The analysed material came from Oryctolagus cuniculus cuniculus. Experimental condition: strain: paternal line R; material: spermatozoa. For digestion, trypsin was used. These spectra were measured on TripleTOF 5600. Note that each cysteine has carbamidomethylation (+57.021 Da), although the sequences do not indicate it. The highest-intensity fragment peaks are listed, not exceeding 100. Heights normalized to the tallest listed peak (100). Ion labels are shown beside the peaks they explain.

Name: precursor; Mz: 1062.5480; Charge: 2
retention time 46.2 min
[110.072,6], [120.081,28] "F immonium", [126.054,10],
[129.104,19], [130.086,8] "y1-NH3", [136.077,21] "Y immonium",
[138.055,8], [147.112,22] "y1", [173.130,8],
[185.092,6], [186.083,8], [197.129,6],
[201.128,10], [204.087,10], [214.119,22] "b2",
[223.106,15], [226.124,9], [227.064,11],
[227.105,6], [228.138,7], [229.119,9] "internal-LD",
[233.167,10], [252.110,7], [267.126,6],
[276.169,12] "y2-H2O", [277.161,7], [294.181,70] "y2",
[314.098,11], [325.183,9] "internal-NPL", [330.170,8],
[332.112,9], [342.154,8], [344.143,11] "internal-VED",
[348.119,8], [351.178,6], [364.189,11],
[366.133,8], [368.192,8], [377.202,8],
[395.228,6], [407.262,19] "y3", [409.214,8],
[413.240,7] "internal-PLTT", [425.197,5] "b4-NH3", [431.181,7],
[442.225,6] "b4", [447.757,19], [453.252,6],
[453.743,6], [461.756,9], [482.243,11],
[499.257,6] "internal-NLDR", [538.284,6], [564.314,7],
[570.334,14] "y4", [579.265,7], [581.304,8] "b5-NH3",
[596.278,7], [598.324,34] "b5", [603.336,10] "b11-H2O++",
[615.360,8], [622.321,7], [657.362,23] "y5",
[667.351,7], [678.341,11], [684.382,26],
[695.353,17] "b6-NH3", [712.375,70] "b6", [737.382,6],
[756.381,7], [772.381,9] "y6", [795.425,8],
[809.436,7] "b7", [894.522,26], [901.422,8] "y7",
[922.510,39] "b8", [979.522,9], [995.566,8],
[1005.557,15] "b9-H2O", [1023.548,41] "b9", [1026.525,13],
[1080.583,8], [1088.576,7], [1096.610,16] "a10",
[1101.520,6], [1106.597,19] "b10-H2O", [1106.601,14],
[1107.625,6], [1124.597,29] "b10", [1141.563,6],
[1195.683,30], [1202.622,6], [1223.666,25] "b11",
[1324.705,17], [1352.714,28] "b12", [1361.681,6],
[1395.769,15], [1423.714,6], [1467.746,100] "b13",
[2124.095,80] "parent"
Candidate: VNLDRNPLTTVEDSYLFK
Est. probability: 99%
Mods: none; Molecular formula: C95H150N24O31; Precursor error: -4.0 ppm; Explained intensity: 58%; Bonds covered: 15 of 17; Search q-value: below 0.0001; Precursor neutral mass: 2123.081 Da; Residues whose order the peaks leave open: V1-N2, L3-D4